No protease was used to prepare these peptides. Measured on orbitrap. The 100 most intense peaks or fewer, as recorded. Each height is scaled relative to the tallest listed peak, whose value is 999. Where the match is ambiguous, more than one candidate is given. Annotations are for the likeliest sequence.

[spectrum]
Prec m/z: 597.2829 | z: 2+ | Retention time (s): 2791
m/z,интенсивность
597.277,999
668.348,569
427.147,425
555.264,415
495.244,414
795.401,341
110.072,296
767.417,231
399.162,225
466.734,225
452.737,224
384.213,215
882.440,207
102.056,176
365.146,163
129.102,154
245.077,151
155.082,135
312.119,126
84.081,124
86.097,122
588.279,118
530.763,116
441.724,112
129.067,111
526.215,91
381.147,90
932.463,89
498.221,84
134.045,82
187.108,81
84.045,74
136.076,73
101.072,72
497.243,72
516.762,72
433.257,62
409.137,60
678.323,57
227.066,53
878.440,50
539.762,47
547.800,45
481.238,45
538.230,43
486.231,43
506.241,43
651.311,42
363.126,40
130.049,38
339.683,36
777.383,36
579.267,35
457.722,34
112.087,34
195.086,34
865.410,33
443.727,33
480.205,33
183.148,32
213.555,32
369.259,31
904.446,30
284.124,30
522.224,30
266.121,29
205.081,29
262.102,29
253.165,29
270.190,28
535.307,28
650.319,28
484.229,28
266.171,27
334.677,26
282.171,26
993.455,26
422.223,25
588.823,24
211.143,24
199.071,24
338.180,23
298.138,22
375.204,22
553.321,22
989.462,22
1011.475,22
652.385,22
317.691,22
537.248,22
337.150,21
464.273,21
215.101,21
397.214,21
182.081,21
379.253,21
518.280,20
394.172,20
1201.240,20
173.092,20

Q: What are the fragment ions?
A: 84.045 (a1), 86.097 (immonium L/I), 101.072 (immonium Q), 102.056 (immonium E), 110.072 (immonium H), 112.087 (immonium R-NH3), 129.067 (int GA), 134.045 (y1), 155.082 (a2), 187.108 (int DV-CO), 195.086 (int HG), 205.081 (y2), 215.101 (int DV), 227.066 (int ED-H2O), 245.077 (int ED), 262.102 (y3), 284.124 (a3), 312.119 (b3), 334.677 (y6++), 369.259 (int VIR), 375.204 (y7-H2O++), 381.147 (y4-H2O), 384.213 (y7++), 399.162 (y4), 409.137 (b4-H2O), 427.147 (b4), 441.724 (y8++), 464.273 (int IRHG), 466.734 (b8++), 495.244 (b9++), 497.243 (y9-H2O++), 498.221 (a5), 506.241 (y9++), 526.215 (b5), 530.763 (b10++), 537.248 (y5-H2O), 555.264 (y5), 588.279 (prec-H2O++), 668.348 (y6), 767.417 (y7), 777.383 (b7-H2O), 795.401 (b7), 865.410 (y8-NH3), 882.440 (y8), 932.463 (b8)

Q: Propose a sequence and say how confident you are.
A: {"(pyro)-QAEDVIRHGAD": "confident, 99%"}

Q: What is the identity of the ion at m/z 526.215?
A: Ion b5 is the peak at m/z 526.215: the first 5 residues (QAEDV), charge 1+.